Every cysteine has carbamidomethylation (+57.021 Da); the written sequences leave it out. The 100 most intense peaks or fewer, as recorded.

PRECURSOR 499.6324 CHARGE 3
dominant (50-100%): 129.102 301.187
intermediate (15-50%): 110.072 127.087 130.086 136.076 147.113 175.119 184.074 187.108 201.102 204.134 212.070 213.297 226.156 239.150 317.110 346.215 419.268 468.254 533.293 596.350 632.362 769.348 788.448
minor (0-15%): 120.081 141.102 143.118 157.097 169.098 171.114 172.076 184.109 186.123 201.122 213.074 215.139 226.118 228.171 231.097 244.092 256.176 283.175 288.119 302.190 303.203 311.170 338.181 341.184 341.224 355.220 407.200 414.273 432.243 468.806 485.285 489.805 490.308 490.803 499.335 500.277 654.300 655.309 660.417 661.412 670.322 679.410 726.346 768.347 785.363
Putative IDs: {"VRPDKLGVVTEGVK": 0.99}
Formula: C66H117N19O20; Monoisotopic mass: 1495.8722 Da; Intensity explained: 39%; Bond coverage: 9 of 13; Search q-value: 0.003; From protein: Electron transfer flavoprotein subunit beta (DPMN_075817, A0A9D3YIV6); Protein positions: 22-35; Measured neutral mass: 1495.875 Da; Residues the ladder does not order: V1-R2, P3-D4, G7-V8, G12-V13
Interpreted peaks:
mz,ion
129.102,y1-H2O+
130.086,y1-NH3+
147.113,y1+
226.118,b4-NH3++
228.171,y2-H2O+
239.150,b2-NH3+
256.176,b2+
288.119,int TEG
303.203,y3+
341.184,int PDK
346.215,b6-H2O++
355.220,b6++
432.243,y4+
468.254,b4+
533.293,y5+
596.350,b5+
632.362,y6+
788.448,y8+

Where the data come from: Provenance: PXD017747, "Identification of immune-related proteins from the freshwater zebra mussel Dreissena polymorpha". This sample is of Dreissena polymorpha origin. Protease for the digest: trypsin. Tandem mass spectra were obtained on Q Exactive HF.